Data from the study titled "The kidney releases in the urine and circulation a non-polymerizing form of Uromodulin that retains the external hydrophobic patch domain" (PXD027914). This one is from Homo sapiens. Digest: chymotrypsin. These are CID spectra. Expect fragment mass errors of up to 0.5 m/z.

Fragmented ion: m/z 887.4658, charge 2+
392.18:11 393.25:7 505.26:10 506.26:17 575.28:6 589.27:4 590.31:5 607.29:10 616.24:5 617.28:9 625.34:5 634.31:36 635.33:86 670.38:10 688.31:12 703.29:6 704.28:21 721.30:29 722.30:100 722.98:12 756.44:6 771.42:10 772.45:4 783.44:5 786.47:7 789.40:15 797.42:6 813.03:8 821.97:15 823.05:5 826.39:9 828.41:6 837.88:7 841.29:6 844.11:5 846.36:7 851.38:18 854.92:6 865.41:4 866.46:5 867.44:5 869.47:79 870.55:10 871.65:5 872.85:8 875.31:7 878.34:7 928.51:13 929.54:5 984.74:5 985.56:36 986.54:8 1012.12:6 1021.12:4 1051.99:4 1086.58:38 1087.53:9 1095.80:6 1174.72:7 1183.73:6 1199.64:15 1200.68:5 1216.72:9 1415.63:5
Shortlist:
#1 DTGTSLITGPTEEIRAL 90%
Modified residues: none
Error: +0.8 ppm
Matched intensity: 26%
Backbone bonds with an ion: 6 of 16
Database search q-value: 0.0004
Protein match: Napsin-A (NAPSA, O96009)
Location: 283-299
Protein's organism: Homo sapiens
Precursor neutral mass: 1772.917 Da
Order not fixed by the main ion series: D1-L6, P10-I14, R15-A16
Identified fragments: 928.51 y8, 985.56 y9, 1086.58 y10, 1199.64 y11, 575.28 b6, 688.31 b7, 789.40 b8, 846.36 b9, 1415.63 b14, 821.97 b16^2+, 670.38 b7-H2O, 771.42 b8-H2O, 828.41 b9-H2O, 772.45 b8-H2O 13C, 929.54 y8 13C, 986.54 y9 13C, 1087.53 y10 13C, 1200.68 y11 13C